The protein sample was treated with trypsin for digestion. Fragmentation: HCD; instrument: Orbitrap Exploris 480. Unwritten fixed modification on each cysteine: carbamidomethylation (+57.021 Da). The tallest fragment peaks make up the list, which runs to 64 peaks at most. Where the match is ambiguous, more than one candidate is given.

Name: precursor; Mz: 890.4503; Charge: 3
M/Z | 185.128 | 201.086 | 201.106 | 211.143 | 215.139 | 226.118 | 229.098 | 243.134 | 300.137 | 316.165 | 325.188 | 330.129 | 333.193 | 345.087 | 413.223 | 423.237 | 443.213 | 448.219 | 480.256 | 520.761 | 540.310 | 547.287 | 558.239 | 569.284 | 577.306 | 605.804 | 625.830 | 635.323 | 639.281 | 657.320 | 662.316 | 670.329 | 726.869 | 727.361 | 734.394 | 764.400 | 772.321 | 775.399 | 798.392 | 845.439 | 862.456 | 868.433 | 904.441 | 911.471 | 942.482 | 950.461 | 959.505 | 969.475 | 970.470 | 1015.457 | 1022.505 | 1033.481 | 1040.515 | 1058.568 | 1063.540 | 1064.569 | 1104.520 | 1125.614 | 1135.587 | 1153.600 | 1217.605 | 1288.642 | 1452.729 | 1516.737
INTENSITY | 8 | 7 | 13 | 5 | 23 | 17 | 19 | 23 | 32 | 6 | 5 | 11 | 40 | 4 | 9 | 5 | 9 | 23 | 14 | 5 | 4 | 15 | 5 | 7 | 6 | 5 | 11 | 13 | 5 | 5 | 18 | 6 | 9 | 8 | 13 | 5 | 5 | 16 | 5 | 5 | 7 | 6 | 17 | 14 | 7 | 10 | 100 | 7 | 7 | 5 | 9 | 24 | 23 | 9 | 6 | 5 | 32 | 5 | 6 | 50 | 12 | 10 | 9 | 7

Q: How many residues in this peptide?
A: A total of 24 residues.

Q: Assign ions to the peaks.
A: 185.128 internal AL | 201.086 internal AE | 211.143 internal LP | 215.139 a2 | 243.134 b2 | 300.137 internal PMA | 316.165 y2-NH3 | 330.129 internal AEE | 333.193 y2 | 413.223 internal ALPM | 423.237 internal HTAL | 443.213 internal LAEE | 448.219 y3 | 520.761 b10++ | 547.287 y4 | 577.306 b11++ | 625.830 b12++ | 662.316 y5 | 726.869 b14++ | 775.399 y6 | 868.433 b8 | 904.441 y7 | 969.475 b9 | 970.470 b9 isotope | 1022.505 b10-H2O | 1033.481 y8 | 1040.515 b10 | 1104.520 y9 | 1135.587 b11-H2O | 1153.600 b11 | 1217.605 y10 | 1288.642 y11 | 1452.729 b14 | 1516.737 y13

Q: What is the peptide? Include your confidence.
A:
* LEFGQGVHTALPMALAEELDVDWK (0.99)

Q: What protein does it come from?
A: Isoquinoline 1-oxidoreductase subunit beta (iorB, Q1LQU5), residues 84 to 107.

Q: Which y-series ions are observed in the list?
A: y2, y3, y4, y5, y6, y7, y8, y9, y10, y11 and y13.

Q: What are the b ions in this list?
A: b2, b8, b9, b10, b11, b12 and b14.

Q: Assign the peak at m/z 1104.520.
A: m/z 1104.520 represents y9, namely the last 9 residues (AEELDVDWK), charge 1+.